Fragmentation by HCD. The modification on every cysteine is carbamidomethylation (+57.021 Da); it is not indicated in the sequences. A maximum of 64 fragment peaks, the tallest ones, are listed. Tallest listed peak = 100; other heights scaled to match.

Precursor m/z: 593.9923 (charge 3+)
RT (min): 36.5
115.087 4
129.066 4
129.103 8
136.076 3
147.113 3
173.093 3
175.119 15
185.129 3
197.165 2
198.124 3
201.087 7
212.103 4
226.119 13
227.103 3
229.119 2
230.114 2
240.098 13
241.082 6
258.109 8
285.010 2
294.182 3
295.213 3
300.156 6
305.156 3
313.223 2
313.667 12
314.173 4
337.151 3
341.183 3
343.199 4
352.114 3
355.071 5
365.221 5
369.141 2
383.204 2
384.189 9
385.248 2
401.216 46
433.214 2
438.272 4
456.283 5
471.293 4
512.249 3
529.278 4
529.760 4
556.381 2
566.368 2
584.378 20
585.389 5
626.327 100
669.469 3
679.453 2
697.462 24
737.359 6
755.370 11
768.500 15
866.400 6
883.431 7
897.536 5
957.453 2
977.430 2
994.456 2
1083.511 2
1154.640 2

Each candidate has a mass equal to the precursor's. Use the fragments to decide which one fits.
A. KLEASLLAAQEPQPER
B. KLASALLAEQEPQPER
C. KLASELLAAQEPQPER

B, sequence KLASALLAEQEPQPER. Matched fragment ions of the b and y series: 9 for A, 15 for B and 10 for C.

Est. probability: 0.99
Identified fragments:
173.093 int. AE-CO
175.119 y1
185.129 int. LA
198.124 int. PQ-CO
201.087 int. AE
212.103 int. ASA-H2O
226.119 int. PQ
227.103 int. EP
230.114 int. ASA
240.098 int. EQ-H2O
258.109 int. EQ
295.213 b3-H2O
305.156 y5-NH3^2
313.223 b3
313.667 y5^2
314.173 int. LAE
343.199 int. LASA
383.204 y3-H2O
384.189 y3-NH3
385.248 int. SALL
401.216 y3
433.214 y7-H2O^2
471.293 b5
512.249 y4-NH3
529.278 y4
556.381 a6
566.368 b6-H2O
584.378 b6
626.327 y5
669.469 a7
679.453 b7-H2O
697.462 b7
737.359 y6-H2O
755.370 y6
768.500 b8
866.400 y7-NH3
883.431 y7
897.536 b9
994.456 y8-H2O
1083.511 y9
1154.640 b11